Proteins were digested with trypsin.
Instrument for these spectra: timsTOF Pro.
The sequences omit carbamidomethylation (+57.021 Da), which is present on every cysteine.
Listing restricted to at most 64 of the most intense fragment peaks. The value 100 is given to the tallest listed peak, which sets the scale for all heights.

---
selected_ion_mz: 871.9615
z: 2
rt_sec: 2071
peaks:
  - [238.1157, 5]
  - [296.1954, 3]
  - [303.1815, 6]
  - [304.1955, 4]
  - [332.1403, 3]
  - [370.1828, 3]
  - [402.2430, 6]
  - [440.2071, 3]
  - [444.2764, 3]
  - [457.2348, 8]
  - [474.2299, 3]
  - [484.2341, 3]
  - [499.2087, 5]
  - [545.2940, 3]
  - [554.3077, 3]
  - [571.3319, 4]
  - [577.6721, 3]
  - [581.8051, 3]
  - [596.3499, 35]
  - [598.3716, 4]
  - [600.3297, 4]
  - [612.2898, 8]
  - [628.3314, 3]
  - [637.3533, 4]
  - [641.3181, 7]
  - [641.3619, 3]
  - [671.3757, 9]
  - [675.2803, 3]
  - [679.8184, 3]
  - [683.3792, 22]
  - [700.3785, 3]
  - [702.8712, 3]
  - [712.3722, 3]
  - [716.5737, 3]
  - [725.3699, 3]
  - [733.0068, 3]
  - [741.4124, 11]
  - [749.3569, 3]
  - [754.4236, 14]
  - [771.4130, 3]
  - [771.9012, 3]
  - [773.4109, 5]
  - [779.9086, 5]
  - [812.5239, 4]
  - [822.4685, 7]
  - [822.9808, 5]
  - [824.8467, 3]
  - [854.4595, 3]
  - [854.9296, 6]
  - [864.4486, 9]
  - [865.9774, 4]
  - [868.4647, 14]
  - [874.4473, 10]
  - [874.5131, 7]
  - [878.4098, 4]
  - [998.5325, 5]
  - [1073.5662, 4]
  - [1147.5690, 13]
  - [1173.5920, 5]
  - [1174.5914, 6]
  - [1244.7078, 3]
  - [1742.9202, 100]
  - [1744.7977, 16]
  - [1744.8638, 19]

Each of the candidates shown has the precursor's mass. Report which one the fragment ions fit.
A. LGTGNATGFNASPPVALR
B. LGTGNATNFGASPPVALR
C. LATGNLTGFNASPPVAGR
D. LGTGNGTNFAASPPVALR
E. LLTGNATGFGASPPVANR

The answer is C. The counts of b and y ions that match are 0 for A, 0 for B, 11 for C, 0 for D and 3 for E.

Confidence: 0.99
Explained peaks: 303.1815 = y3, 402.2430 = y4, 440.2071 = b5-NH3, 457.2348 = b5, 596.3499 = y6, 671.3757 = b7, 683.3792 = y7, 754.4236 = y8, 779.9086 = y16++, 868.4647 = y9, 1147.5690 = b12, 1173.5920 = y12, 1174.5914 = y12 isotope, 1742.9202 = p